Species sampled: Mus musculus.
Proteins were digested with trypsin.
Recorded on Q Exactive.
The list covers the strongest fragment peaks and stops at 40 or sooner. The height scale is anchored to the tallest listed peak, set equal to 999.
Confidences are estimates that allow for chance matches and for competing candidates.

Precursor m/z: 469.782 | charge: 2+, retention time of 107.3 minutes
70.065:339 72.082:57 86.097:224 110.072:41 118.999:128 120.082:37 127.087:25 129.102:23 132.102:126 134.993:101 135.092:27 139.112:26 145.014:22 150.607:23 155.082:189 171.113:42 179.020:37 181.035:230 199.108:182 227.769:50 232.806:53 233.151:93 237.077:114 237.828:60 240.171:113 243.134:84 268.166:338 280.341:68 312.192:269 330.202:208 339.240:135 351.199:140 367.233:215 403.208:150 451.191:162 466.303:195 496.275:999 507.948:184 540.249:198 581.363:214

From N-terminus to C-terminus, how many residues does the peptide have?
9 residues.

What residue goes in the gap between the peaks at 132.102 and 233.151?
The residue matching the gap of 101.049 is threonine (T), residue mass 101.048.

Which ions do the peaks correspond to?
  132.10 y1
  233.15 y2
  330.20 y3
  155.08 b2
  268.17 b3
  367.23 b4
  496.28 b5
  312.19 y3-18
  127.09 a2
  240.17 a3
  339.24 a4
  171.11 int(GI)
  199.11 int(PT)
  243.13 int(EL)
  70.07 immonium P
  72.08 immonium V
  86.10 immonium L/I

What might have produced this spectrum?
1. PGIVELPTL: 0.99